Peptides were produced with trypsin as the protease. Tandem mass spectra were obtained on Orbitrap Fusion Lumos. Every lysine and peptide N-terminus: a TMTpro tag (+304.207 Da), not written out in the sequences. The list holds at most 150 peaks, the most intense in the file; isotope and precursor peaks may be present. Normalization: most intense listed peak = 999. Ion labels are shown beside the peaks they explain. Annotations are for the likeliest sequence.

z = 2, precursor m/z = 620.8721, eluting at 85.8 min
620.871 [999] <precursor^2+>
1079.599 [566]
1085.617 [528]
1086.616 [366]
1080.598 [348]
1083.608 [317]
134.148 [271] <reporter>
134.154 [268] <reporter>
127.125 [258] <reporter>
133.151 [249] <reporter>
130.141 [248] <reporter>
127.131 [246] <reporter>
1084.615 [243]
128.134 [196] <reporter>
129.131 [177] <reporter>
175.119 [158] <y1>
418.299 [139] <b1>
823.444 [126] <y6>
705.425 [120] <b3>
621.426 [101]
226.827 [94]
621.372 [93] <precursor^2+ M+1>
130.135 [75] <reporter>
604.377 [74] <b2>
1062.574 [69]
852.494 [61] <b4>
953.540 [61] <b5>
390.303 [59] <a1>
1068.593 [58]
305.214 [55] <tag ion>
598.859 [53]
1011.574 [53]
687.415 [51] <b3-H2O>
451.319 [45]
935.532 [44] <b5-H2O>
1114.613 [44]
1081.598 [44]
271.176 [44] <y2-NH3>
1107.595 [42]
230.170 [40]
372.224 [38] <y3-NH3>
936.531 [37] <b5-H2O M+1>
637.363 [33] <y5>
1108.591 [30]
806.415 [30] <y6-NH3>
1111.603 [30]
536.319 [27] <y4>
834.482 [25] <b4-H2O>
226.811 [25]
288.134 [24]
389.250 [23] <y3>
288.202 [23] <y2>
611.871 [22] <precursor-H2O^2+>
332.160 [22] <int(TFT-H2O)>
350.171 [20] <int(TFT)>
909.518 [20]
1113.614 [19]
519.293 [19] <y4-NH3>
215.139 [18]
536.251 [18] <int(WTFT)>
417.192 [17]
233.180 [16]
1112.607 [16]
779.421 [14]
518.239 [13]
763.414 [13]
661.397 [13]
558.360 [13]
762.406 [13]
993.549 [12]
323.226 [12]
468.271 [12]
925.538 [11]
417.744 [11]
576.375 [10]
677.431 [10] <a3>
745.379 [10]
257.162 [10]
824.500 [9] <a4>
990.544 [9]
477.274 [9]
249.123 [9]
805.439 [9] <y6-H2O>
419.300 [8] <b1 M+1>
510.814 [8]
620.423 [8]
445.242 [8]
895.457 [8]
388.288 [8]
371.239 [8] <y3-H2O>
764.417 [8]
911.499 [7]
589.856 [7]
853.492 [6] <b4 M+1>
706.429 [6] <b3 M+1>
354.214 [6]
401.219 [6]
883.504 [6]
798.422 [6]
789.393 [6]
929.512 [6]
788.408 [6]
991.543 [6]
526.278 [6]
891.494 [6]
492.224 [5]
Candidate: IWTFTLR
Estimated probability: 0.99
Calculated mass: 1239.7300 Da
Precursor mass error: -0.3 ppm
Backbone bonds with an ion: 6 of 6
Precursor neutral mass: 1239.730 Da
Order not shown by the fragments: none